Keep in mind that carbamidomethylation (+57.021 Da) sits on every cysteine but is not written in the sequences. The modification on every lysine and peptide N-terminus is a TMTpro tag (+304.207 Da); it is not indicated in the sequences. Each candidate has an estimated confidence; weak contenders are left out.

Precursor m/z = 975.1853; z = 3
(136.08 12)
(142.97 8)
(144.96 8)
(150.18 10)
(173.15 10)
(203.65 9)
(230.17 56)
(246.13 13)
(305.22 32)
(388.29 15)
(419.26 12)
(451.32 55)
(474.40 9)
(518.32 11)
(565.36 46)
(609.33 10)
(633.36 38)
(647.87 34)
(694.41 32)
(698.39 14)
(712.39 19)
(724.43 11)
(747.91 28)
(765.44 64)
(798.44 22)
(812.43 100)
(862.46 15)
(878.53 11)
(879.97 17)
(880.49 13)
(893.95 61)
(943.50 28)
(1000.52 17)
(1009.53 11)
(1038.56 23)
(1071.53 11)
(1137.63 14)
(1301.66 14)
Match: NVDKNDEAEYVCIAENK (99%)
Modifications: only the fixed ones
Cleavages seen: 14 of 16
Organism: Mus musculus
Precursor neutral mass: 2922.534 Da
Order taken from the database: K4-D6
Fragment matches:
(136.08 12) imm Y
(142.97 8) unassigned
(144.96 8) unassigned
(150.18 10) unassigned
(173.15 10) unassigned
(203.65 9) unassigned
(230.17 56) unassigned
(246.13 13) unassigned
(305.22 32) cleaved tag
(388.29 15) unassigned
(419.26 12) b1
(451.32 55) y1
(474.40 9) unassigned
(518.32 11) b2
(565.36 46) y2
(609.33 10) unassigned
(633.36 38) b3
(647.87 34) b6++
(694.41 32) y3
(698.39 14) unassigned
(712.39 19) b7++
(724.43 11) unassigned
(747.91 28) b8++
(765.44 64) y4
(798.44 22) unassigned
(812.43 100) b9++
(862.46 15) unassigned
(878.53 11) y5
(879.97 17) unassigned
(880.49 13) unassigned
(893.95 61) b10++
(943.50 28) b11++
(1000.52 17) unassigned
(1009.53 11) unassigned
(1038.56 23) y6
(1071.53 11) b13-NH3++
(1137.63 14) y7
(1301.66 14) unassigned

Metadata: Species of origin: Mus musculus. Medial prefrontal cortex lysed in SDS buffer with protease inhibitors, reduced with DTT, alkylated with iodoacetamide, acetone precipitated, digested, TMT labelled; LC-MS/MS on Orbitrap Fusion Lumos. Sample conditions: material: medial prefrontal cortex. Peptides were produced with trypsin as the protease. The mass spectrometer was Orbitrap Fusion Lumos.